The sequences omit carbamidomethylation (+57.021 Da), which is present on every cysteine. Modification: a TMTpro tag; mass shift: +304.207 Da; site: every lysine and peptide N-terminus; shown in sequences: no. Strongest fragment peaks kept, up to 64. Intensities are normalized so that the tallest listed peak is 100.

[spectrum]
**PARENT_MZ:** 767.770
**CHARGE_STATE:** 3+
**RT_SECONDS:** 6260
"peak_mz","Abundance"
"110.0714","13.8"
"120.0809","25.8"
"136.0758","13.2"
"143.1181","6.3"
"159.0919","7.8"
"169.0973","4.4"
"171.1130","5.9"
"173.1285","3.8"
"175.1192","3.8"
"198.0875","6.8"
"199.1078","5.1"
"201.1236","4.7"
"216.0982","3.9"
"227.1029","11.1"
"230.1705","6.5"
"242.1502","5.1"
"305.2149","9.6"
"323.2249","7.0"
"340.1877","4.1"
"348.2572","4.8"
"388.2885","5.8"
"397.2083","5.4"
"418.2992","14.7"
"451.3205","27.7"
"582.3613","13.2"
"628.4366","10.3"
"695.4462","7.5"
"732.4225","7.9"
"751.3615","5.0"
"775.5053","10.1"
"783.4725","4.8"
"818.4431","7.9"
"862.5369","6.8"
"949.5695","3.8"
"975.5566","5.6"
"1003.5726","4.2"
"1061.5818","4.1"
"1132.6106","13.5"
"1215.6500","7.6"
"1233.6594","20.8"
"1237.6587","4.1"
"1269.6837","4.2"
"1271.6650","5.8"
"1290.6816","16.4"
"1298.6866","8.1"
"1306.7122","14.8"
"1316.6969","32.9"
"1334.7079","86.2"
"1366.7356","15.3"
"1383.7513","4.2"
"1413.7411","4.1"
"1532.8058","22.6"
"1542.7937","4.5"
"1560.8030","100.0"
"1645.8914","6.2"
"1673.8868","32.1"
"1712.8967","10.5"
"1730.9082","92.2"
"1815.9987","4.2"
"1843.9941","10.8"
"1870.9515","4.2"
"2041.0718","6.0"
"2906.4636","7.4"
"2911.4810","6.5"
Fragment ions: 451.3205: y1+ +K | 582.3613: y2+ +M | 695.4462: y3+ +L | 418.2992: b1+ +L | 628.4366: b3+ +PL | 775.5053: b4+ +F | 862.5369: b5+ +S | 949.5695: b6+ +S | 1237.6587: b8+ +CQ | 120.0809: imm(F) | 305.2149: cleaved tag
Candidate peptides:
- LPLFSSCQIQQLMK: 0.99
PTMs: only the fixed ones | Formula: C91[13C]14H175N21[15N]4O27S2 | Share of listed intensity explained: 16% | Observed mass: 2300.288 Da | Residues the ladder does not order: P2-L3, C7-Q8, I9-Q11

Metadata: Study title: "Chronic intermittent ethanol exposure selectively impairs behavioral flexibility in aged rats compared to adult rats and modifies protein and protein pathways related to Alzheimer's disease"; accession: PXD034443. Sample origin: Rattus norvegicus. Experimental condition: material: hippocampus; time: young adult (8 weeks old at start); tmt mix: ethanol gavage and water gavage rats; fraction: 2. The proteins had been digested by trypsin. Recorded on Q Exactive HF.